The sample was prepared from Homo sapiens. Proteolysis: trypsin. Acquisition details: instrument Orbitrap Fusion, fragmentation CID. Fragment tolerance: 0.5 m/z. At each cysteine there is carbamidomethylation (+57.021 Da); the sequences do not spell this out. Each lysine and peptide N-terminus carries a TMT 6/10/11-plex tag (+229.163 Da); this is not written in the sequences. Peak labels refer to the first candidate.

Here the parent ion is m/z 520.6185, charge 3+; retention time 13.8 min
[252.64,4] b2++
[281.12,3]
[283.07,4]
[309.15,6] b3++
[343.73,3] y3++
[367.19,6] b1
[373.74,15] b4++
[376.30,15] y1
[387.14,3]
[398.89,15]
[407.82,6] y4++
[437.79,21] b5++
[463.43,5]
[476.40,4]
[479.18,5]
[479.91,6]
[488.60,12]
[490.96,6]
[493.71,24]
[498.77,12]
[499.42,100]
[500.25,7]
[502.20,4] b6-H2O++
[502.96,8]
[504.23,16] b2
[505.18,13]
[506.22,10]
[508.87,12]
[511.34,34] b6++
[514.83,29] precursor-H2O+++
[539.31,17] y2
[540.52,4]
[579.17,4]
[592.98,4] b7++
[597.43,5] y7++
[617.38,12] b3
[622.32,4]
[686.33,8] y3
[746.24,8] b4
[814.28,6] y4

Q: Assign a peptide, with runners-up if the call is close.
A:
1) HHLEQM[Oxidation]YK: 99%

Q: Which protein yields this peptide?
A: Transmembrane protein 201 (TMEM201, Q5SNT2), residues 155 to 162.

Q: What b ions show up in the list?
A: b1, b2, b3, b4, b5, b6 and b7.